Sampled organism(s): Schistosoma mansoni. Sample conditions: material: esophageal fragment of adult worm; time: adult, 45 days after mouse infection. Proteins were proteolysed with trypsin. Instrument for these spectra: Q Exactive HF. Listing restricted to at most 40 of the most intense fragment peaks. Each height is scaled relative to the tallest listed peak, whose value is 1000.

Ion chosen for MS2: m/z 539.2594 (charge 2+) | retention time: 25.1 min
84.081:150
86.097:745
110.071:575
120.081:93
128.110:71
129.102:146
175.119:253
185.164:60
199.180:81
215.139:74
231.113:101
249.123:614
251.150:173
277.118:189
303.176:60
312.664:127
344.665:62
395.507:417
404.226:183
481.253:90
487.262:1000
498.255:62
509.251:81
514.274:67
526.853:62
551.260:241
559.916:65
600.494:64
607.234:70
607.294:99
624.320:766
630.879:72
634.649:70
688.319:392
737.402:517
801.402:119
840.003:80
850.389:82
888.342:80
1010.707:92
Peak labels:
  175.119 y1
  303.176 y2
  404.226 y3
  551.260 y4
  688.319 y5
  344.665 y5++
  801.402 y6
  277.118 b2
  487.262 y4-CH4SO
  624.320 y5-CH4SO
  312.664 y5-CH4SO++
  737.402 y6-CH4SO
  509.251 b4-H2O
  249.123 a2
  251.150 internal LH
  86.097 imm. L/I
  110.071 imm. H
  120.081 imm. F
Ranking:
1) EFLHM(ox)TQR | 99%
PTMs: oxidation on M5; Formula: C46H72N14O14S; Monoisotopic mass: 1076.5073 Da; Matched intensity: 74%; Bonds covered: 6 of 7; Precursor neutral mass: 1076.504 Da; Residues whose order the peaks leave open: E1-F2